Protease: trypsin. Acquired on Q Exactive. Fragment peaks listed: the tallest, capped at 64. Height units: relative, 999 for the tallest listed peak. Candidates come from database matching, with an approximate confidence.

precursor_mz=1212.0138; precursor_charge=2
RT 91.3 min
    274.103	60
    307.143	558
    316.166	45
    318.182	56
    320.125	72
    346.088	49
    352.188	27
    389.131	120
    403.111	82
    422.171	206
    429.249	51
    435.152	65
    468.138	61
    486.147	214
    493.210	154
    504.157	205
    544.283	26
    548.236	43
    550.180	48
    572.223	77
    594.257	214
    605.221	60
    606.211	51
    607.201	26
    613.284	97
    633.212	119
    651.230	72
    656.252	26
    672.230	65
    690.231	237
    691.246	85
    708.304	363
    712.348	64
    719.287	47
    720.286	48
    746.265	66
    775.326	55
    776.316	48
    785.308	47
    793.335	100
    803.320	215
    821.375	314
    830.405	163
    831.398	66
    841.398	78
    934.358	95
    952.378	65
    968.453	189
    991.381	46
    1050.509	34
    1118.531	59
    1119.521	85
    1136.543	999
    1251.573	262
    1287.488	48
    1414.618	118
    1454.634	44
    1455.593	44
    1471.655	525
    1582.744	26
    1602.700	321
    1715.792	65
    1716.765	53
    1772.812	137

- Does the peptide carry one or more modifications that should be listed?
  Yes, list deamidation on N20 and carbamidomethylation on C21.

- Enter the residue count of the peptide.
  The peptide has 22 residues.

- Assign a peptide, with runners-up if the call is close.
  TGDDDFGLMGYDPAFLNTAN(deam)C(cam)K (prob. 99%)

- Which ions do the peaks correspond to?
  274.103 b3 | 307.143 y2 | 316.166 internal-PAF | 318.182 internal-FGL | 320.125 internal-DFG | 346.088 internal-DDD | 389.131 b4 | 403.111 internal-GDDD | 422.171 y3 | 429.249 internal-PAFL | 435.152 internal-DDFG | 486.147 b5-H2O | 493.210 y4 | 504.157 b5 | 594.257 y5 | 633.212 b6-H2O | 651.230 b6 | 690.231 b7-H2O | 708.304 y6 | 793.335 y14-NH3^2 | 803.320 b8-H2O | 821.375 y7 | 934.358 b9-H2O | 952.378 b9 | 968.453 y8 | 991.381 b10-H2O | 1118.531 y10-H2O | 1119.521 y10-NH3 | 1136.543 y10 | 1251.573 y11 | 1287.488 b12 | 1414.618 y12 | 1454.634 y13-NH3 | 1455.593 b14 | 1471.655 y13 | 1602.700 y14 | 1715.792 y15 | 1772.812 y16